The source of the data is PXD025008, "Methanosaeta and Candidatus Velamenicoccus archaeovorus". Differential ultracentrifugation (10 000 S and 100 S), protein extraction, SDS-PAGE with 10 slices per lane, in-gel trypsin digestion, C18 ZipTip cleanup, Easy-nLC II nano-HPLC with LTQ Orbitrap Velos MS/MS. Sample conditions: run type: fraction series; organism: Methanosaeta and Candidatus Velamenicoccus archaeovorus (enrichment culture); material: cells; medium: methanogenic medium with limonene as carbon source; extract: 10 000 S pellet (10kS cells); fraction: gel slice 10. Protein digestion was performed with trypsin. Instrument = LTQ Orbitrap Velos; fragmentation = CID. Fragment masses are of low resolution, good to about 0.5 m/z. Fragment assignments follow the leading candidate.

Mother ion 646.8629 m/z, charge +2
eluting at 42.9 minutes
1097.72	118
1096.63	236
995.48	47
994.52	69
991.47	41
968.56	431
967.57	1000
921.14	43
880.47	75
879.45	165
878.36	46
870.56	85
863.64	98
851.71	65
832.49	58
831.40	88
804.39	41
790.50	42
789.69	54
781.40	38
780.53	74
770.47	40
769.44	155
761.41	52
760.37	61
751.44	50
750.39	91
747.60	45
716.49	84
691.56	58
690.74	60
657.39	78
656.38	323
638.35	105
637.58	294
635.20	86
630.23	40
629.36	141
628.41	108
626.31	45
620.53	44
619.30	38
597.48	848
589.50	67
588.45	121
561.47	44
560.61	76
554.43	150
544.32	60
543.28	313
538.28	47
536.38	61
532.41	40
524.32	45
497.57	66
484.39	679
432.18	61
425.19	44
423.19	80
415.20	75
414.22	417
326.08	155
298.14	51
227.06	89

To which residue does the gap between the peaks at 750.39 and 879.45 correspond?
Spacing 129.06 -> glutamate (E), residue mass 129.04.

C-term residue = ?
R = arginine.

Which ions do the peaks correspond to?
414.22 y4
543.28 y5 +E
656.38 y6 +L
769.44 y7 +L
870.56 y8 +T
967.57 y9 +P
484.39 y9^2
1096.63 y10 +E
597.48 y11^2 +P
326.08 b3 +VPE
423.19 b4 +P
524.32 b5 +T
750.39 b7 +LL
879.45 b8 +E
588.45 y11-H2O^2
619.30 b6-H2O
298.14 a3
415.20 y4 iso1
544.32 y5 iso1
657.39 y6 iso1
770.47 y7 iso1
880.47 b8 iso1
968.56 y9 iso1
1097.72 y10 iso1

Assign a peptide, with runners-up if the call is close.
1. VPEPTLLEPAAR	99%

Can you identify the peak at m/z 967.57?
m/z 967.57, ion y9, the last 9 residues (PTLLEPAAR), charge 1+.